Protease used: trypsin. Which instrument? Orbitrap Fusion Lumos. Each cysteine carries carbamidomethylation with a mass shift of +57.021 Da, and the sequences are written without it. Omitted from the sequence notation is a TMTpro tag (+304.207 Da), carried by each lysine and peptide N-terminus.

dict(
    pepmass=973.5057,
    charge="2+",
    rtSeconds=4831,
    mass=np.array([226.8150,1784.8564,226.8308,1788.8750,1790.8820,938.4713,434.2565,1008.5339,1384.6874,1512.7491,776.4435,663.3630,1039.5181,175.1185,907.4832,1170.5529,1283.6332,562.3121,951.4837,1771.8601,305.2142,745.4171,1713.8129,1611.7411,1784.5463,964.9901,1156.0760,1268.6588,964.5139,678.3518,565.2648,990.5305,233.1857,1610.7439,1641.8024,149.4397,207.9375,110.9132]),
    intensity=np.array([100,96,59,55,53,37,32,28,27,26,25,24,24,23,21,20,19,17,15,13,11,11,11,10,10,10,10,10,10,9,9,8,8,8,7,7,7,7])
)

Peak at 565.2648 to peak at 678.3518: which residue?
The spacing of 113.0870 matches leucine or isoleucine (L/I), whose residue mass is 113.0841.

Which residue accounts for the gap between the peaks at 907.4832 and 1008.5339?
The spacing of 101.0507 matches threonine (T), whose residue mass is 101.0477.

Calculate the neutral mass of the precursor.
By the relation M = (m/z − 1.00728) × 2, M is 1944.997 Da.

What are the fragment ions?
175.1185 → y_1 +R
565.2648 → y_4 +QFD
678.3518 → y_5 +L
938.4713 → y_7 +PY
1039.5181 → y_8 +T
1170.5529 → y_9 +M
1283.6332 → y_10 +L
1384.6874 → y_11 +T
1512.7491 → y_12 +Q
434.2565 → b_1 +E
562.3121 → b_2 +Q
663.3630 → b_3 +T
776.4435 → b_4 +L
907.4832 → b_5 +M
1008.5339 → b_6 +T
1268.6588 → b_8 +PY
1771.8601 → b_12
990.5305 → b_6-H2O
964.9901 → precursor-NH3++
305.2142 → cleaved tag

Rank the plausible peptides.
EQTLMTPYLQFDR [99%]

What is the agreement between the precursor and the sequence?
Calc. m/z 973.5043, error +1.5 ppm.